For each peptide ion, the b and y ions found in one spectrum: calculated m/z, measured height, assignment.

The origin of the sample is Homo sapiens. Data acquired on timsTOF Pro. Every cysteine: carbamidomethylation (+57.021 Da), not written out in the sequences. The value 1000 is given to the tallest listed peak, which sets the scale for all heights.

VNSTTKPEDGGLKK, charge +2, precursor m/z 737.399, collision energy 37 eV
445.313[704] y4
502.335[939] y5
631.341[479] b6
728.394[1000] b7
843.457[449] y8
972.463[449] b9
1072.600[102] y10
1199.590[265] b12

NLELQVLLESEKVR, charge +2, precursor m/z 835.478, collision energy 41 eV
357.177[782] b3
618.357[828] y5
697.388[1000] b6
747.400[874] y6
810.472[701] b7
860.484[747] y7
923.556[805] b8
973.568[862] y8
1072.636[540] y9
1200.695[621] y10
1442.821[103] y12

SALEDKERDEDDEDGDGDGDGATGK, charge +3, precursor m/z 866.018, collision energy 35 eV
433.241[791] y5
597.231[764] y13^2
605.289[473] y7
766.821[655] b13^2
777.337[736] y9
824.334[800] b14^2
949.386[436] y11
1082.407[1000] b20^2
1288.565[646] b11
1552.552[82] y16

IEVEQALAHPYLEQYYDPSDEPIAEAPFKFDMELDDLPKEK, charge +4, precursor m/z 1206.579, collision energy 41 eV
471.245[520] b4
747.385[832] b13^2
783.425[360] b7
811.415[1000] b14^2
854.462[456] b8
892.946[400] b15^2
974.478[152] b16^2
1086.568[280] y9
1167.090[880] y20^2
1181.547[720] b20^2
1381.167[680] y24^2
1438.681[640] y25^2

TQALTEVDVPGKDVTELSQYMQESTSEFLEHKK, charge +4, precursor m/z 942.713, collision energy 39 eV
230.114[991] b2
301.151[228] b3
414.235[649] b4
515.282[175] b5
644.325[614] b6
743.393[807] b7
842.425[474] b16^2
858.420[702] b8
898.967[684] b17^2
942.483[833] b18^2
942.943[1000] y15^2
1107.523[825] y18^2
1118.584[860] y9
1158.047[482] y19^2
1265.094[746] y21^2
1562.761[535] y27^2

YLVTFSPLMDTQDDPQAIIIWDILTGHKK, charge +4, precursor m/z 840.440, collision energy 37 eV
277.155[419] b2
376.223[242] b3
398.756[490] y7^2
469.288[636] y4
477.271[348] b4
570.336[596] y5
662.393[455] y11^2
683.420[212] y6
711.371[258] b6
718.935[495] y12^2
867.009[485] y15^2
911.531[338] y8
921.508[116] b8
924.523[470] y16^2
982.036[298] y17^2
1046.065[1000] y18^2
1096.589[359] y19^2
1097.610[369] y9
1154.103[157] y20^2
1268.623[242] b11
1323.778[303] y11
1436.862[126] y12

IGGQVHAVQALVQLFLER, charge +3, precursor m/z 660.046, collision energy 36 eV
332.182[484] b7^2
417.246[645] y3
445.746[715] b9^2
481.264[505] b10^2
564.314[355] y4
592.320[597] b6
663.357[355] b7
677.398[1000] y5
762.426[409] b8
762.438[237] y13^2
805.457[414] y6
890.484[290] b9
904.513[436] y16^2
904.525[462] y7
933.023[360] y17^2
961.521[704] b10
1017.609[339] y8
1074.605[355] b11
1088.646[263] y9
1173.674[118] b12
1216.705[290] y10
1315.773[430] y11

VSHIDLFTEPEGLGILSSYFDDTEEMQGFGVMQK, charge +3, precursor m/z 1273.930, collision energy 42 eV
406.212[1000] y3
552.278[570] b5
562.302[562] y5
766.392[479] y7
894.450[785] y8
904.975[942] b17^2
913.478[604] b8
1025.491[636] y9
1049.940[1000] y18^2
1154.533[455] y10
1191.535[810] y21^2
1454.157[703] y26^2
1504.681[868] y27^2

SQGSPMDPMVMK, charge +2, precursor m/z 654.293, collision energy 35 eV
273.119[245] b3
278.153[1000] y2
377.222[88] y3
508.262[231] y4
605.315[333] y5
720.342[176] y6
851.382[267] y7
931.365[205] b9
948.435[278] y8
1035.467[132] y9
1092.489[176] y10

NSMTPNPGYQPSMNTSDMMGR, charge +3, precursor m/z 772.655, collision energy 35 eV
333.123[386] b3
363.181[266] y3
434.170[464] b4
609.248[469] y5
613.752[691] y11^2
645.266[324] b6
677.781[1000] y12^2
696.280[295] y6
797.328[198] y7
799.340[280] b8
836.350[614] y15^2
911.371[507] y8
941.898[628] y17^2
962.404[589] b9
1042.411[237] y9
1090.462[232] b10
1129.443[314] y10
1187.515[130] b11
1226.496[116] y11

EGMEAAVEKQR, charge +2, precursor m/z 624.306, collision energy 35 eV
431.272[761] y3
518.192[1000] b5
560.315[596] y4
589.229[716] b6
659.383[771] y5
730.421[872] y6
801.458[963] y7
930.500[771] y8

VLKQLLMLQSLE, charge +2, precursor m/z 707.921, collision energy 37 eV
348.177[576] y3
469.313[394] b4
476.235[909] y4
582.397[980] b5
695.481[1000] b6
826.522[626] b7
939.606[465] b8
1154.697[657] b10
1267.781[626] b11

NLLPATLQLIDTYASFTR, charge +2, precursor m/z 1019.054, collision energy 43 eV
228.134[834] b2
341.218[859] b3
438.271[579] b4
509.308[488] b5
581.304[264] y5
610.356[471] b6
744.367[661] y6
851.499[488] b8
960.442[182] y8
964.583[1000] b9
1073.526[413] y9
1186.610[727] y10
1314.669[165] y11
1527.842[446] b14
1528.801[446] y13